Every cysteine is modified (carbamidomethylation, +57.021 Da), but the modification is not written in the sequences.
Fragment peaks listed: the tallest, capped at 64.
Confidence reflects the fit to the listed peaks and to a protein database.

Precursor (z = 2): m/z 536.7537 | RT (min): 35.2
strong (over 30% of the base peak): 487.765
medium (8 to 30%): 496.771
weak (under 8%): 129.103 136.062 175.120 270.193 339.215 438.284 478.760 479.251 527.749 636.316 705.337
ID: RLS[+79.9663]VGSSMR
Match probability: 98%
Modifications: phosphorylation on S3 | Calculated monoisotopic mass: 1071.4896 Da | Error: +3.0 ppm | Backbone bonds with an ion: 3 of 8 | From protein: Large neutral amino acids transporter small subunit 4 (SLC43A2, Q8N370) | Precursor neutral mass: 1071.493 Da
Assigned peaks:
m/z 487.765: prec-H3PO4(2+)
m/z 175.120: y1
m/z 636.316: y6
m/z 339.215: b3-H3PO4
m/z 705.337: y7-H3PO4
m/z 270.193: b2
m/z 438.284: b4-H3PO4
m/z 527.749: prec-H2O(2+)

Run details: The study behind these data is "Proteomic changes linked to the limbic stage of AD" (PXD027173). Biological source: Homo sapiens. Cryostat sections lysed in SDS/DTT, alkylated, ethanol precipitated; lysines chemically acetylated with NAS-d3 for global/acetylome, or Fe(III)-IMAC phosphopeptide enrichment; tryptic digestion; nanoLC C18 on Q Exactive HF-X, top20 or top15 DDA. The protease here was trypsin. The experiment used HCD for fragmentation.